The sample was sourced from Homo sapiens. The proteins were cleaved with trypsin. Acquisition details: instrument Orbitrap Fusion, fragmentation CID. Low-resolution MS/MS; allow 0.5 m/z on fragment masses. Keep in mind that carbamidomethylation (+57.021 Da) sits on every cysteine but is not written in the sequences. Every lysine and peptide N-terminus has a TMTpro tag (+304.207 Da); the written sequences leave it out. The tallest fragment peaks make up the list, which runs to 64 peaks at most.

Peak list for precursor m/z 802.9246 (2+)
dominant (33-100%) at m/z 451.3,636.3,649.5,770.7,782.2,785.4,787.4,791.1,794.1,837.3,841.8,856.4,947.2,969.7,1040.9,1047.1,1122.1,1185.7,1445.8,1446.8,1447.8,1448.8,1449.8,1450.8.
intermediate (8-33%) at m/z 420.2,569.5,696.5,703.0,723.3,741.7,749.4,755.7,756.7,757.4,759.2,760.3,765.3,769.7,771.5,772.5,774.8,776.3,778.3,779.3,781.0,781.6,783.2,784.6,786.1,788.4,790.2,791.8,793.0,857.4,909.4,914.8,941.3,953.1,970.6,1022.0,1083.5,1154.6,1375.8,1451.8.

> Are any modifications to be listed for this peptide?
None.

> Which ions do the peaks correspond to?
y1 = 451.3, y4 = 696.5, y5 = 856.4, y6 = 969.7, y8 = 1185.7, b1 = 420.2, b3 = 636.3, b4 = 749.4, b5 = 909.4, b7 = 1083.5, b8 = 1154.6, precursor-H2O++ = 794.1, y5 13C = 857.4, y6 13C = 970.6

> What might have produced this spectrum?
DTDICSSAK
Assignment confidence: very strong, 99%

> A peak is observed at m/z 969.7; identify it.
Peak m/z 969.7 -> y6: the last 6 residues (ICSSAK), charge 1+.

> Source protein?
Biorientation of chromosomes in cell division protein 1-like 1 (BOD1L1, Q8NFC6), residues 1943 to 1951.

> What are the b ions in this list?
b1, b3, b4, b5, b7 and b8.

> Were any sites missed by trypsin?
Missed sites: 0.